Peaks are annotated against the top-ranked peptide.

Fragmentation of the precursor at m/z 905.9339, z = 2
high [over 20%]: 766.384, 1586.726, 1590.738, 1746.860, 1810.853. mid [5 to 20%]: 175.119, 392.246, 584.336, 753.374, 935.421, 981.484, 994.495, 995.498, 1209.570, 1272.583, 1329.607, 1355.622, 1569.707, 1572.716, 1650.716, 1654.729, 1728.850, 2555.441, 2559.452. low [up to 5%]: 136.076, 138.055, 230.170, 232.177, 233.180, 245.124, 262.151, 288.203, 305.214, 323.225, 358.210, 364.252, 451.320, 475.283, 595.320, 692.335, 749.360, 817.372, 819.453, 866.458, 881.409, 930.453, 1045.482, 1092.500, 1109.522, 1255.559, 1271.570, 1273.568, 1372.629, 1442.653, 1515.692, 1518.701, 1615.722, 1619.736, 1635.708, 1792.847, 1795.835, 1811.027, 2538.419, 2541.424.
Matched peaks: 175.119 y1 +R, 262.151 y2 +S, 595.320 y5 +GYI, 766.384 y7 +GN, 881.409 y8 +D, 994.495 y9 +L, 1109.522 y10 +D, 1272.583 y11 +Y, 392.246 b1 +(+304.21)-S, 817.372 b4 +M(+15.99)YD, 930.453 b5 +L, 1045.482 b6 +D, 1273.568 b9 +GNG, 245.124 y2-NH3, 358.210 y3-NH3, 692.335 y6-NH3, 749.360 y7-NH3, 1092.500 y10-NH3, 1355.622 y12-CH4SO, 475.283 b2-CH4SO, 753.374 b4-CH4SO, 866.458 b5-CH4SO, 981.484 b6-CH4SO, 1209.570 b9-CH4SO, 1255.559 b9-H2O, 1372.629 b10-CH4SO, 364.252 a1, 1810.853 parent, 136.076 immonium Y, 305.214 whole tag, 995.498 y9 iso1
Peptide: (+304.21)-SM(+15.99)YDLDGNGYISR
Confidence: 0.99
Monoisotopic mass: 1809.8528 Da; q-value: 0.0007

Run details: The sample analysed here came from Rattus norvegicus. Sample details: material: hippocampus; time: aged (70 weeks old at start); tmt mix: ethanol gavage and water gavage rats; fraction: 21. Digestion was done with trypsin. Measured on Q Exactive HF.